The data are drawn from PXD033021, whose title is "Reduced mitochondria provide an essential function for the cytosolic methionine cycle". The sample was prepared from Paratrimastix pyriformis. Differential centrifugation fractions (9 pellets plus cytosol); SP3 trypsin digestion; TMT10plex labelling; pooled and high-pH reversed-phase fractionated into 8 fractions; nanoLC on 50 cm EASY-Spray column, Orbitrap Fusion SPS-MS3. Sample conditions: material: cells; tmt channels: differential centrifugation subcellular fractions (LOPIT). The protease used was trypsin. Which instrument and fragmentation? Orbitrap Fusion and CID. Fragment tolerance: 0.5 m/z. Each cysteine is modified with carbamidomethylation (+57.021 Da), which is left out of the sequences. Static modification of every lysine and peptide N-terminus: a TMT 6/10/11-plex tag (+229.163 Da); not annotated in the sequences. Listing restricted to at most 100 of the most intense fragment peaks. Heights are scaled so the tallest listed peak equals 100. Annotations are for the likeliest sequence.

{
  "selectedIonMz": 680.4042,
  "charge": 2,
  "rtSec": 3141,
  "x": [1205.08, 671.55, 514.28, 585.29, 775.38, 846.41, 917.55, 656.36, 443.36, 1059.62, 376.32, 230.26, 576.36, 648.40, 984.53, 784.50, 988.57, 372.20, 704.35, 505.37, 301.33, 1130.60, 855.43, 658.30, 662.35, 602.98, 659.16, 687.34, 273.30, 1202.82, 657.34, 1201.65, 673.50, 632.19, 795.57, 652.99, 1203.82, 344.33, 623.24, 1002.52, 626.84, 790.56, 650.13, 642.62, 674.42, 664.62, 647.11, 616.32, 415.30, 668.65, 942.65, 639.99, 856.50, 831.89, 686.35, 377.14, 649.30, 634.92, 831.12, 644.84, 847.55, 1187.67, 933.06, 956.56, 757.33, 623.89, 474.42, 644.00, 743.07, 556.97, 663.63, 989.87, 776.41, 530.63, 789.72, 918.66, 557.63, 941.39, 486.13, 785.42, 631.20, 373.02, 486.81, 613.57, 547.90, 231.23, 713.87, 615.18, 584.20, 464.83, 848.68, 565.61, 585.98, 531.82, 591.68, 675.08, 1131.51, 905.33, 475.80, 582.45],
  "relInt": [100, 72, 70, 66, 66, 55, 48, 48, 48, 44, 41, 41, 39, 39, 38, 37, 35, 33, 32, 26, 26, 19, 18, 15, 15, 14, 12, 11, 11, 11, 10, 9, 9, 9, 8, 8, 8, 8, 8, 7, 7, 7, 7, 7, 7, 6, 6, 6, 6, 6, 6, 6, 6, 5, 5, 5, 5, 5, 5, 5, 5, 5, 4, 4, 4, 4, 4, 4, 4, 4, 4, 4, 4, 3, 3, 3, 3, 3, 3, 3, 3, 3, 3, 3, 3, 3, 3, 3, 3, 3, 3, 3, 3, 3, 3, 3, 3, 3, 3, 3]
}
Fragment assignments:
- a1, 273.30
- b1, 301.33
- a2, 344.33
- b2, 372.20
- b2 13C, 373.02
- y1, 376.32
- y1 13C, 377.14
- a3, 415.30
- b3, 443.36
- y2, 505.37
- b4, 514.28
- y3, 576.36
- b5, 585.29
- b6, 656.36
- b6 13C, 657.34
- p-H2O²⁺, 671.55
- y4-NH3, 687.34
- y4, 704.35
- y5, 775.38
- y5 13C, 776.41
- b7, 784.50
- b7 13C, 785.42
- y6, 846.41
- y6 13C, 847.55
- b8, 855.43
- b8 13C, 856.50
- y7, 917.55
- y7 13C, 918.66
- a9, 956.56
- b9, 984.53
- y8, 988.57
- y9, 1059.62
ID: AAAAAAQAEK
Assignment confidence: near certain
Mods: only the fixed ones
Calculated mass: 1358.7924 Da
Intensity explained: 63%
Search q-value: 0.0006
From protein: Proteasome subunit alpha type (PAPYR_8417, A0ABQ8UFB7)
Protein positions: 236-245
Protein's organism: Paratrimastix pyriformis
Order taken from the database: none